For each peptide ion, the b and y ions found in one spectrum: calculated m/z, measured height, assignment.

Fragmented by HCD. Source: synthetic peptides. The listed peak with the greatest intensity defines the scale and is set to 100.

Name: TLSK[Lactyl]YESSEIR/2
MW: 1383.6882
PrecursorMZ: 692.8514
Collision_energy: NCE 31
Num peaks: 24
175.119 13 y1
215.139 44 b2
288.203 20 y2
302.171 9 b3
333.179 2 b5^2+
417.246 3 y3
442.211 1 y7^2+
502.287 5 b4
504.278 10 y4
542.269 5 y8^2+
585.786 8 y9^2+
591.310 29 y5
642.328 2 y10^2+
665.350 2 b5
720.352 48 y6
794.393 1 b6
881.425 1 b7
883.416 100 y7
968.457 1 b8
1083.532 16 y8
1097.500 1 b9
1170.564 58 y9
1210.584 1 b10
1283.648 1 y10

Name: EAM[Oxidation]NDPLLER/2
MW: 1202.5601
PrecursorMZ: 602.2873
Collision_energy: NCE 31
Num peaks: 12
175.119 52 y1
201.087 7 b2
304.162 38 y2
348.122 5 b3
417.246 27 y3
502.247 5 y8^2+
530.330 8 y4
537.766 3 y9^2+
577.192 1 b5
627.382 100 y5
742.409 14 y6
856.452 13 y7

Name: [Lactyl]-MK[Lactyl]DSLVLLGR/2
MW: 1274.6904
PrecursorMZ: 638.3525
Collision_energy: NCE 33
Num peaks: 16
175.119 15 y1
204.069 6 b1
232.140 34 y2
345.224 20 y3
404.185 33 b2
458.309 42 y4
519.212 8 b3
536.822 1 y9^2+
557.377 35 y5
606.244 12 b4
670.461 19 y6
719.328 5 b5
757.493 49 y7
818.396 3 b6
872.520 100 y8
1072.636 22 y9

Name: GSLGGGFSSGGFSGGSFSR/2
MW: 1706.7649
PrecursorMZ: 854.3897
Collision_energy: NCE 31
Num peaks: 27
145.061 3 b2
175.119 100 y1
258.145 3 b3
262.151 10 y2
315.166 54 b4
372.188 19 b5
409.219 7 y3
429.209 9 b6
496.251 16 y4
610.294 15 y6
663.310 9 b8
697.310 17 y15^2+
697.326 17 y7
725.821 1 y16^2+
844.395 9 y8
864.385 9 b11
901.416 25 y9
958.438 29 y10
1045.470 36 y11
1132.502 38 y12
1212.528 1 b15
1279.570 8 y13
1299.560 1 b16
1336.592 17 y14
1393.613 10 y15
1450.635 17 y16
1533.661 8 b18

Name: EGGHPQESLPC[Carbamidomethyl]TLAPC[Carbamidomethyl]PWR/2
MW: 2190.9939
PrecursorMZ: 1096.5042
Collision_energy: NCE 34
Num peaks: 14
175.119 27 y1
244.093 8 b3
381.152 49 b4
458.251 10 y3
715.334 34 y5
786.372 12 y6
822.338 8 b8
935.422 11 b9
1257.587 100 y10
1370.671 18 y11
1457.703 22 y12
1477.674 6 b14
1586.745 17 y13
1811.857 55 y15

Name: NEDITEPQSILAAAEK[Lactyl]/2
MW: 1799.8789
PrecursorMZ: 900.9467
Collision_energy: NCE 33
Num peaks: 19
244.093 73 b2
348.177 7 y2
359.120 85 b3
419.214 10 y3
472.204 9 b4
490.251 14 y4
550.303 11 y10^2+
561.288 18 y5
573.251 8 b5
674.372 22 y6
702.294 4 b6
787.456 6 y7
874.488 9 y8
1099.599 100 y10
1228.642 14 y11
1311.643 3 b12
1329.690 33 y12
1442.774 4 y13
1557.801 5 y14